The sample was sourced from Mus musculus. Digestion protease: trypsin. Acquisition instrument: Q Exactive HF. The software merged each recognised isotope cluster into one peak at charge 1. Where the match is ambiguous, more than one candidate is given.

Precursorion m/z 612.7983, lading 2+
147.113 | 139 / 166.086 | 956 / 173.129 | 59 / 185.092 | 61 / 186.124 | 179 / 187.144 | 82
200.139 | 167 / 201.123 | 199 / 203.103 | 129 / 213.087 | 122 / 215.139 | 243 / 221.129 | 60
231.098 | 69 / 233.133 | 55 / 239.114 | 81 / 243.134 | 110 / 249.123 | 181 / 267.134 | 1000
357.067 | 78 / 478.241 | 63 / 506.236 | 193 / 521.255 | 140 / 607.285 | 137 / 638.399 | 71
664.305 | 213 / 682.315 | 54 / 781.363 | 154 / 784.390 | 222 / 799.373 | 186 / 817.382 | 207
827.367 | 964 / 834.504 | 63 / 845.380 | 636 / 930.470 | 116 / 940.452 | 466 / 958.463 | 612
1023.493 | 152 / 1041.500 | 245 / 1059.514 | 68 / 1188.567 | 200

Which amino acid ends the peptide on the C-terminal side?
The residue is phenylalanine (F).

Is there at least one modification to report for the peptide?
No, nothing to report.

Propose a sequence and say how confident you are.
1) ETVGHTGYLTF (prob. 99%)

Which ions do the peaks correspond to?
166.086: y1; 173.129: internal TV-CO; 187.144: internal LT-CO; 201.123: internal TV; 203.103: a2; 213.087: b2-H2O; 215.139: internal LT; 231.098: b2; 239.114: internal HT; 249.123: y2-H2O; 267.134: y2; 506.236: b5-H2O; 521.255: b10-H2O++; 607.285: b6-H2O; 664.305: b7-H2O; 682.315: b7; 817.382: a8; 827.367: b8-H2O; 845.380: b8; 930.470: a9; 940.452: b9-H2O; 958.463: b9; 1041.500: b10-H2O; 1059.514: b10

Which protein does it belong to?
tRNA (adenine(58)-N(1))-methyltransferase catalytic subunit TRMT61A (Trmt61a, Q80XC2), residues 274 to 284.